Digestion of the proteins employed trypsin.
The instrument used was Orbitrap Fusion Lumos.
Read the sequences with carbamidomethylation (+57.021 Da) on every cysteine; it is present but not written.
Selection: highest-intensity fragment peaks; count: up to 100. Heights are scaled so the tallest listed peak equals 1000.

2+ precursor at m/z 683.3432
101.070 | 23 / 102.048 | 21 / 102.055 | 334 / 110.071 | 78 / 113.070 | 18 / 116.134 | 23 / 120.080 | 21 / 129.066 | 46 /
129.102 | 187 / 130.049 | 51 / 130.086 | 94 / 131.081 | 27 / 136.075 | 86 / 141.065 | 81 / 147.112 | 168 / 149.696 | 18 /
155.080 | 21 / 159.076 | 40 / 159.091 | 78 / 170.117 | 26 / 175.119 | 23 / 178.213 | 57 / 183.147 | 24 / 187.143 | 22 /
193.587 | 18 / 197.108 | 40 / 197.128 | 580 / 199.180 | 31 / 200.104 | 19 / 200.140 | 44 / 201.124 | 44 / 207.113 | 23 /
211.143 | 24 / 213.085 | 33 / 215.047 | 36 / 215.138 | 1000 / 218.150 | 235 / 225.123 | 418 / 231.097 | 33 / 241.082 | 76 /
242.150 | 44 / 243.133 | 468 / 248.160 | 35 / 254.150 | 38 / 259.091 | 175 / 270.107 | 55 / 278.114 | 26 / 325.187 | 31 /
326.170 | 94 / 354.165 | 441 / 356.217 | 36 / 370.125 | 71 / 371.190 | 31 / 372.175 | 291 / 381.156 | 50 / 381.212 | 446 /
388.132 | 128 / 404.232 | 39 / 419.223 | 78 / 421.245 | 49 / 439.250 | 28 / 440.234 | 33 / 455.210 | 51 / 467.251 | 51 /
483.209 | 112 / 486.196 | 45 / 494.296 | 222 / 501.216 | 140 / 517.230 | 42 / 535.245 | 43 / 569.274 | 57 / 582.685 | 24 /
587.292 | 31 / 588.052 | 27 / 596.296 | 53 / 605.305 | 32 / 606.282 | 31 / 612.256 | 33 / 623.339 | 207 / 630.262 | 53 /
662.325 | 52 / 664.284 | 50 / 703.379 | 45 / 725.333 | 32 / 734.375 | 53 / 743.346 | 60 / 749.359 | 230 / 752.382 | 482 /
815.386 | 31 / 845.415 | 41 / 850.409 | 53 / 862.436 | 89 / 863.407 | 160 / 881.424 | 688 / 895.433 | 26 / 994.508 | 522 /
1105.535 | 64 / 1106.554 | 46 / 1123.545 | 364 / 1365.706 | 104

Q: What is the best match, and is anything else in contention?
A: ELELEEELYAK (0.99)

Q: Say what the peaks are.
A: 102.055 a1; 129.102 y1-H2O; 130.086 y1-NH3; 136.075 imm(Y); 147.112 y1; 200.140 y2-H2O; 201.124 y2-NH3; 215.138 a2; 218.150 y2; 225.123 b2-H2O; 231.097 int EE-CO; 241.082 int EE-H2O; 243.133 b2; 259.091 int EE; 354.165 b3-H2O; 356.217 int LEL; 370.125 int EEE-H2O; 372.175 b3; 381.212 y3; 388.132 int EEE; 467.251 b4-H2O; 494.296 y4; 501.216 int ELEE; 596.296 b5-H2O; 623.339 y5; 725.333 b6-H2O; 734.375 y6-H2O; 743.346 b6; 752.382 y6; 863.407 y7-H2O; 881.424 y7; 994.508 y8; 1105.535 y9-H2O; 1123.545 y9

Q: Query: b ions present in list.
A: b2, b3 and b6.

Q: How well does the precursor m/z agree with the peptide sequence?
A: Calculation gives m/z 683.3428, hence an error of +0.5 ppm.

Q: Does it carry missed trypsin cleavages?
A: Count: 0.

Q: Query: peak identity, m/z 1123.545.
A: m/z 1123.545 is identified as y9, representing the last 9 residues (ELEEELYAK), charge 1+.